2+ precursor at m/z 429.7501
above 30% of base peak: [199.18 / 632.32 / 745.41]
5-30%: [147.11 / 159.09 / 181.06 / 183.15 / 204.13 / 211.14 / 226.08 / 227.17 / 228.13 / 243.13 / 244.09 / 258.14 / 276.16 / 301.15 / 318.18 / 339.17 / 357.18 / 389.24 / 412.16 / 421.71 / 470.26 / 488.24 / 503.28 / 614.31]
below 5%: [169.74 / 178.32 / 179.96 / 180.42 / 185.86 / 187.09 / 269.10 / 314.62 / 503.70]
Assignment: LLENLEK (99%)
Measured neutral mass: 857.486 Da | Peptide ends: one end was not made by the enzyme
Annotation:
147.11 → y1 +K
276.16 → y2 +E
389.24 → y3 +L
503.28 → y4 +N
632.32 → y5 +E
745.41 → y6 +L
227.17 → b2 +LL
470.26 → b4 +EN
258.14 → y2-H2O
614.31 → y5-H2O
199.18 → a2
226.08 → EN-H2O internal
228.13 → NL internal
243.13 → LE internal
244.09 → EN internal
339.17 → LEN-H2O internal
357.18 → LEN internal

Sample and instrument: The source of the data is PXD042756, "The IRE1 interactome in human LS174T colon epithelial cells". The sample originates from Homo sapiens. For digestion, trypsin was used. The data come from Q Exactive. These are deconvoluted peaks, so an ion of higher charge, the precursor included, can appear at its 1+ m/z.